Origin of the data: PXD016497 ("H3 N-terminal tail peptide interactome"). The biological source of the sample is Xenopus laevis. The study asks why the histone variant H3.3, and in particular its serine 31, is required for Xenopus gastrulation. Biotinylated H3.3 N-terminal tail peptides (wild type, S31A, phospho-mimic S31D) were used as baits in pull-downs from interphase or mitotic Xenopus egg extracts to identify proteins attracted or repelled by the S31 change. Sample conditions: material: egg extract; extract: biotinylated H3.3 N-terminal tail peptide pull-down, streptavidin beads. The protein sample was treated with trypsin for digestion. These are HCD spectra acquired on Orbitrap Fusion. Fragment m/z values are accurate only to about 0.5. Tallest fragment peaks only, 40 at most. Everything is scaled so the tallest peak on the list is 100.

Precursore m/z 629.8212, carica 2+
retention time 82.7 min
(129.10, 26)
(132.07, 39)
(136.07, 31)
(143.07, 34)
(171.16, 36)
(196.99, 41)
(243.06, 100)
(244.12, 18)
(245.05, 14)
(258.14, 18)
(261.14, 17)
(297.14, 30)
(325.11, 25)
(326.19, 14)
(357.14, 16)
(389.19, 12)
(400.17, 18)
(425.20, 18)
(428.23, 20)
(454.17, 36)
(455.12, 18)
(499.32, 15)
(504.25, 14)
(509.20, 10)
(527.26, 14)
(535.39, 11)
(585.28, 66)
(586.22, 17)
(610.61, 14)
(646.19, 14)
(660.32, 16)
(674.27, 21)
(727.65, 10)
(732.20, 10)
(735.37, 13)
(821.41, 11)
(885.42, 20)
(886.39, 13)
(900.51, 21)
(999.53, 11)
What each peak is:
132.07,y1
143.07,a2
171.16,b2
261.14,y2
400.17,a5
428.23,b5
499.32,a6
509.20,b6-H2O
527.26,b6
585.28,y6
586.22,y6 13C
674.27,b7
885.42,b10
886.39,b10 13C
Putative peptide: GLAGEVM(ox)PGGIEL
Assignment confidence: 0.99
PTMs: oxidation on M7
Formula: C54H91N13O19S
Theoretical neutral mass: 1257.6275 Da
Mass error: +0.3 ppm
Residues whose order the peaks leave open: G1-L2, A3-E5, P8-G10